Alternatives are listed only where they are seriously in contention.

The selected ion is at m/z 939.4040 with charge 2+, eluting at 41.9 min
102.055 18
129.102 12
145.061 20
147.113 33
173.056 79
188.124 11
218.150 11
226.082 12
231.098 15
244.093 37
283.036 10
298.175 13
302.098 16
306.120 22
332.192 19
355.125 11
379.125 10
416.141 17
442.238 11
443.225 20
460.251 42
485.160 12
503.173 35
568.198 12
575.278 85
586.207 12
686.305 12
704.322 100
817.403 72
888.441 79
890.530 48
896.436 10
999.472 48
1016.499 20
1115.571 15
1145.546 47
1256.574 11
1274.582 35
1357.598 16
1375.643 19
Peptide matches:
- (+43.01)-EENSTEEQALEDQNAK	very strong, 99%
PTMs: carbamylation on the N-terminus; Elemental formula: C73H116N22O36; Theoretical neutral mass: 1876.7923 Da; Explained intensity: 84%; Backbone bonds with an ion: 15 of 15; Protein match: Something about silencing protein 10 (UTP3, Q9NQZ2); Protein positions: 393-408; Measured neutral mass: 1876.793 Da
Marked peaks:
102.055 18 immonium E
129.102 12 y1-H2O
145.061 20 a1
147.113 33 y1
173.056 79 b1
188.124 11 n/a
218.150 11 y2
226.082 12 internal EN-H2O
231.098 15 internal TE
244.093 37 internal EN
283.036 10 n/a
298.175 13 n/a
302.098 16 b2
306.120 22 n/a
332.192 19 y3
355.125 11 n/a
379.125 10 n/a
416.141 17 b3
442.238 11 y4-H2O
443.225 20 y4-NH3
460.251 42 y4
485.160 12 b4-H2O
503.173 35 b4
568.198 12 n/a
575.278 85 y5
586.207 12 b5-H2O
686.305 12 y6-H2O
704.322 100 y6
817.403 72 y7
888.441 79 y8
890.530 48 n/a
896.436 10 n/a
999.472 48 y9-NH3
1016.499 20 y9
1115.571 15 n/a
1145.546 47 y10
1256.574 11 y11-H2O
1274.582 35 y11
1357.598 16 n/a
1375.643 19 y12

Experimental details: The sample material stems from Homo sapiens. The sample: material: T lymphocyte nuclei; extract: TiO2 phosphopeptide enrichment; silac mix: resting vs IL-2 stimulated 5 min. The enzyme used for digestion was trypsin. Peptides were fragmented with HCD.